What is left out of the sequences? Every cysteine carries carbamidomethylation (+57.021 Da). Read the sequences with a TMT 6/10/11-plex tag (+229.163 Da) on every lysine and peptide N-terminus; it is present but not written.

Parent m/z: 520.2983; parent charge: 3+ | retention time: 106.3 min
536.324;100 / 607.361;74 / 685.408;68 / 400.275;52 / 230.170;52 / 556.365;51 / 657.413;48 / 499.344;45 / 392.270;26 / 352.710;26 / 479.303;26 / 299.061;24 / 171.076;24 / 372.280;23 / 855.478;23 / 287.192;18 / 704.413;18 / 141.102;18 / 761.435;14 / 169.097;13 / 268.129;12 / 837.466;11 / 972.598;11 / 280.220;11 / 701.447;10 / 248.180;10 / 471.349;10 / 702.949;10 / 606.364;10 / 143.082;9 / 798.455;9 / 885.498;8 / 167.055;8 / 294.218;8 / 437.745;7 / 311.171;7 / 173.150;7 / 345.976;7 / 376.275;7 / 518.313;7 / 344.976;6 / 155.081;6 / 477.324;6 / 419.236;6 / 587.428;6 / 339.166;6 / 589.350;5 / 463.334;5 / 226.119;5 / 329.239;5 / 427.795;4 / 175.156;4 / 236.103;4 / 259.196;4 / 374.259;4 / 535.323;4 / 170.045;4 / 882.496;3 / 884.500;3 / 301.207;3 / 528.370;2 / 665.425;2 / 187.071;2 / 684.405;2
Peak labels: -
Peptide candidates: none found
Precursor neutral mass: 1557.873 Da

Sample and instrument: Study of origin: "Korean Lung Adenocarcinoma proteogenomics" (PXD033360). Biological source: Homo sapiens. Conditions of this sample: material: lung tissue; clinical group: never-smoker lung adenocarcinoma without EGFR or ALK alteration; extract: tryptic peptides, high-pH reversed-phase fraction, global proteome; fraction: 20. The peptides result from digestion with trypsin. The mass spectrometer used was Q Exactive, with HCD as the fragmentation method.